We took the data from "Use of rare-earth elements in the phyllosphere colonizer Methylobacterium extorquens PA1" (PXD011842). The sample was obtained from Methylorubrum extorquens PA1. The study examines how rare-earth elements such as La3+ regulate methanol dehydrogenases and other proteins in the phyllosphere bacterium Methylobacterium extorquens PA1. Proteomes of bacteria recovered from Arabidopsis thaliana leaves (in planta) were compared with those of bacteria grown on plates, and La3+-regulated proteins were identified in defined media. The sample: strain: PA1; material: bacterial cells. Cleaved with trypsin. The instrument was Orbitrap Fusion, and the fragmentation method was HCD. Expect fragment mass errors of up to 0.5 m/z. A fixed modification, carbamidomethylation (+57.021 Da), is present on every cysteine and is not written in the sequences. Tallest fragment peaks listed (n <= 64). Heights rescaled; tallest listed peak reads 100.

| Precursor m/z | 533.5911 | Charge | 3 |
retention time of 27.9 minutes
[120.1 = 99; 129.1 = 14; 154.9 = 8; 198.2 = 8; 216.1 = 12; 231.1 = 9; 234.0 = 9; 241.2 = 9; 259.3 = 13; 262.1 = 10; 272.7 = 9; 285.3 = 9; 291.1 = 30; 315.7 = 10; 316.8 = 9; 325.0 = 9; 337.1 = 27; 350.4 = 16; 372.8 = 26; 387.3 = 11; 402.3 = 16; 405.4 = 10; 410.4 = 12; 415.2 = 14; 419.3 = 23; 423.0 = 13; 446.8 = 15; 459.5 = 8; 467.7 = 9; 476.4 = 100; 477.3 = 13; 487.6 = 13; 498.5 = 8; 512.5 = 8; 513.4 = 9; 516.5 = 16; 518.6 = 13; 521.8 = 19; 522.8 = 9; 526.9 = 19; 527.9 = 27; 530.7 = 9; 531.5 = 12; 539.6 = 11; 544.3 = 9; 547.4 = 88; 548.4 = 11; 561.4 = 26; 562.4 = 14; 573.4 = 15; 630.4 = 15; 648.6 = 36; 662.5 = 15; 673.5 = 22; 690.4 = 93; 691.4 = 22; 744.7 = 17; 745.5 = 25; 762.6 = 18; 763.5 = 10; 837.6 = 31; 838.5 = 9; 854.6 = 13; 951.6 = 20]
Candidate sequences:
  QRFEEFNTAGQGSK (0.99)
PTMs: none
Elemental formula: C68H103N21O24
Monoisotopic mass: 1597.7485 Da
Precursor mass error: +1.9 ppm
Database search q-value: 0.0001
Organism: Methylorubrum extorquens
Precursor neutral mass: 1597.751 Da
Interpreted peaks: {"imm F": 120.1, "b2": 285.3, "y7++": 325.0, "y4-NH3": 402.3, "y4 or b6++": 419.3, "y5": 476.4, "y5 13C": 477.3, "b8++": 526.9, "prec-H2O+++": 527.9, "y6": 547.4, "y6 13C": 548.4, "b4": 561.4, "y7": 648.6, "a5": 662.5, "b5": 690.4, "b5 13C": 691.4, "y8-NH3": 745.5, "y8": 762.6, "y8 13C": 763.5, "b6": 837.6, "b6 13C": 838.5, "b7": 951.6}